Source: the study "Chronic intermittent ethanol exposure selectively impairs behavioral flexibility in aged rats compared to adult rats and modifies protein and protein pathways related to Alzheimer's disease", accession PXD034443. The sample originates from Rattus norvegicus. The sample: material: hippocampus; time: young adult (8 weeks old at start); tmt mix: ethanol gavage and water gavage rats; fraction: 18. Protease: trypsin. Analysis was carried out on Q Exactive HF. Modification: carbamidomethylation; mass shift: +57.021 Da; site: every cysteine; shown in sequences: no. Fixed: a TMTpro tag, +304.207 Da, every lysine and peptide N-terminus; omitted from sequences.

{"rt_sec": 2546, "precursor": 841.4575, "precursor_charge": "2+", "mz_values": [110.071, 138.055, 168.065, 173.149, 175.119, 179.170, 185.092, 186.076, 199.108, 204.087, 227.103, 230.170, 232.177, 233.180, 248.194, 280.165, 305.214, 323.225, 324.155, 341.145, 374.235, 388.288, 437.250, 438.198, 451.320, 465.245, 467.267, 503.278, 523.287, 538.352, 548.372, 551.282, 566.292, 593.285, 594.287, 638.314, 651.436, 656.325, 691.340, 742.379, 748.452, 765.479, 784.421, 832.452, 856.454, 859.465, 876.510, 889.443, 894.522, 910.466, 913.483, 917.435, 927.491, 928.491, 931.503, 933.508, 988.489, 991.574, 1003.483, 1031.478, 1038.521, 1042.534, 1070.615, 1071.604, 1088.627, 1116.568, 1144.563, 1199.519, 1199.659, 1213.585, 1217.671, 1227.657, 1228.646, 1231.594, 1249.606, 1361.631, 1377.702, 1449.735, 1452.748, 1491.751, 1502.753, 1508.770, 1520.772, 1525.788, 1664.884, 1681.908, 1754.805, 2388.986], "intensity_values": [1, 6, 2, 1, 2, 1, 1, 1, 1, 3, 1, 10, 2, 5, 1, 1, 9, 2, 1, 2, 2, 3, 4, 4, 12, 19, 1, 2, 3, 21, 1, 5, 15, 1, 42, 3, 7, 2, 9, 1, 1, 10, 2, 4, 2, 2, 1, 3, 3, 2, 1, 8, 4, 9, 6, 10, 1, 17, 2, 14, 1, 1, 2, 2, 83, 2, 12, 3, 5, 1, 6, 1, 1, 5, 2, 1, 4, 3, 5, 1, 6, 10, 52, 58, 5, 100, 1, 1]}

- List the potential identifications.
  1. CEPPENISK (prob. 99%)

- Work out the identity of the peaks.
  451.320 -> y1, 538.352 -> y2, 651.436 -> y3, 765.479 -> y4, 894.522 -> y5, 991.574 -> y6, 1088.627 -> y7, 1217.671 -> y8, 465.245 -> b1, 594.287 -> b2, 691.340 -> b3, 917.435 -> b5, 1031.478 -> b6, 1144.563 -> b7, 1231.594 -> b8, 748.452 -> y4-NH3, 374.235 -> y4-H2O++, 876.510 -> y5-H2O, 1070.615 -> y7-H2O, 1071.604 -> y7-NH3, 1199.659 -> y8-H2O, 1213.585 -> b8-H2O, 437.250 -> a1, 566.292 -> a2, 889.443 -> a5, 1003.483 -> a6, 1116.568 -> a7, 832.452 -> precursor-H2O++, 1681.908 -> precursor, 199.108 -> internal EP-CO, 227.103 -> internal EP, 324.155 -> internal EPP, 341.145 -> internal PEN, 438.198 -> internal PPEN, 551.282 -> internal PPENI, 638.314 -> internal PPENIS, 305.214 -> tag ion

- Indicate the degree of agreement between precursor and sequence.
  The calculated m/z is 841.4574, so the error is +0.1 ppm.